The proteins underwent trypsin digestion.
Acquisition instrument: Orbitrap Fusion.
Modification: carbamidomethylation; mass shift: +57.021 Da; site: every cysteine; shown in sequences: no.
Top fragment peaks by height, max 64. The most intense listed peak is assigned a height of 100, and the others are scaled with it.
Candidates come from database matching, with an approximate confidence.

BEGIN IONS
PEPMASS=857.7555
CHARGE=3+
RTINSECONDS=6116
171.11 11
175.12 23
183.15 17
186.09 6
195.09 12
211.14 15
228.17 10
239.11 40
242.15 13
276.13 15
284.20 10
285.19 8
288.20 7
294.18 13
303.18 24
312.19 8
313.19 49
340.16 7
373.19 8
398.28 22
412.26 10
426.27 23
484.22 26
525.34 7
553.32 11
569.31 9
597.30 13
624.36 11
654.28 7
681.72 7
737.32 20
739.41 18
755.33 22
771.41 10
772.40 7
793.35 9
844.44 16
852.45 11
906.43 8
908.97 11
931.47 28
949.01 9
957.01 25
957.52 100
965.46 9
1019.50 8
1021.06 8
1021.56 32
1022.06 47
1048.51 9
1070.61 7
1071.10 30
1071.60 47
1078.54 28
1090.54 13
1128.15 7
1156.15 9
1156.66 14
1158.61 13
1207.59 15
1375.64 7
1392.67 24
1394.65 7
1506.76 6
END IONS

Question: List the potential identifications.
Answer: THTQDATPLTLGQEFSGYAHQIR - firm, 99%

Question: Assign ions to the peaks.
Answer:
mz,ion
239.11,b2
1078.54,y9
931.47,y8
1392.67,y12
175.12,y1
755.33,b7
737.32,b7-H2O
844.44,y7
1207.59,y10
294.18,TPL-H2O internal
553.32,y4
908.97,y16 2+
624.36,y5
1048.51,b10-H2O
965.46,b9
312.19,TPL internal
288.20,y2
654.28,b6
1375.64,y12-NH3
340.16,b3